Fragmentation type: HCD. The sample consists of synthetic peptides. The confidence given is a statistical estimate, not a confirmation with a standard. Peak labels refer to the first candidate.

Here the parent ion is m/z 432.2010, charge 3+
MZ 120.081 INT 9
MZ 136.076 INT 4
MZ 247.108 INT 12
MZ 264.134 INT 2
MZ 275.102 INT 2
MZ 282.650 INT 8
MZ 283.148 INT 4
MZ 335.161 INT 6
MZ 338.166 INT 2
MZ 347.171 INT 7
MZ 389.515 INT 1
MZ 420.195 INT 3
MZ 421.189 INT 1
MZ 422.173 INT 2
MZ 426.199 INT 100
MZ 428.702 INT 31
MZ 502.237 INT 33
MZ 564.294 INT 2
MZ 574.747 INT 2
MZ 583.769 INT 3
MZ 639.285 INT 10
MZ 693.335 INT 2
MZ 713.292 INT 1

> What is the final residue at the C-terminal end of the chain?
Lysine [K].

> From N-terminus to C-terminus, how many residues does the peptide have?
A total of 9 residues.

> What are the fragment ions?
immonium F	120.081
immonium Y	136.076
a2	264.134
b2-NH3	275.102
y4(2+)	282.650
y7(3+)	335.161
y5-H2O(2+)	338.166
y5(2+)	347.171
y8(3+)	389.515
b3-H2O	421.189
b3-NH3	422.173
precursor-H2O(3+)	426.199
y6(2+)	428.702
y7(2+)	502.237
y4	564.294
b8(2+)	574.747
y8(2+)	583.769
y5	693.335
b5-H2O	713.292

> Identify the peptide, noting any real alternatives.
QYFYETRC(+57.02)K
Estimated probability: 99%